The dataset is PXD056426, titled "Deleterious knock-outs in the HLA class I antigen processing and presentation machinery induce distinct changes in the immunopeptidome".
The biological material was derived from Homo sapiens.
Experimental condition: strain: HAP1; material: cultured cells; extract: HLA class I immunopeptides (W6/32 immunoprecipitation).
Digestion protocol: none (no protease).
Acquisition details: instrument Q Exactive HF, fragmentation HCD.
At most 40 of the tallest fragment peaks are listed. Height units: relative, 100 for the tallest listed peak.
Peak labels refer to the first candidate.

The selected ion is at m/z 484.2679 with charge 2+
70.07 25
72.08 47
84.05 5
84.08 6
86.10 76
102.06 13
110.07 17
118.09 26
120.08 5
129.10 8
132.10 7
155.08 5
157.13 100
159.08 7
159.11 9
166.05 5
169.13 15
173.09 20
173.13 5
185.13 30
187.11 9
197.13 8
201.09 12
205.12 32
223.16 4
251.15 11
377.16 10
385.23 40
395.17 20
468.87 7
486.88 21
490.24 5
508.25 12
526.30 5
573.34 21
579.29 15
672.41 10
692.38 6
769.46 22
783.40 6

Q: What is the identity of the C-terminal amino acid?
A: Valine [V].

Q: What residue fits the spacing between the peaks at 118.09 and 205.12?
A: The peaks are 87.03 apart, matching serine (S) with residue mass 87.03.

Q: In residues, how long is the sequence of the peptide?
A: Residues: 9.

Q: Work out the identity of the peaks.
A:
y1 +V: 118.09
y2 +S: 205.12
y5 +HIA: 526.30
y7 +EQ: 783.40
b2 +AL: 185.13
b5 +EQH: 579.29
b6 +I: 692.38
y2-H2O: 187.11
a2: 157.13
int(AS): 159.08
int(HI-CO): 223.16
int(HI): 251.15
int(EQH-H2O): 377.16
int(EQH): 395.17
int(LEQH): 508.25
imm V: 72.08
imm E-H2O: 84.05
imm L/I: 86.10
imm E: 102.06
imm H: 110.07

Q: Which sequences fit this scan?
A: ALEQHIASV
Probability correct: 99%

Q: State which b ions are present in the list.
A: b2, b5 and b6.

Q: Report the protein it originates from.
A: Tetratricopeptide repeat protein 28 (TTC28, Q96AY4), residues 1291 to 1299.

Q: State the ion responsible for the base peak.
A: m/z 157.13 is labelled a2, which refers to the first 2 residues (AL), charge 1+, minus CO.

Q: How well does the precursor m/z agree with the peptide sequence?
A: theoretical_mz=484.2640; error=+8.1 ppm.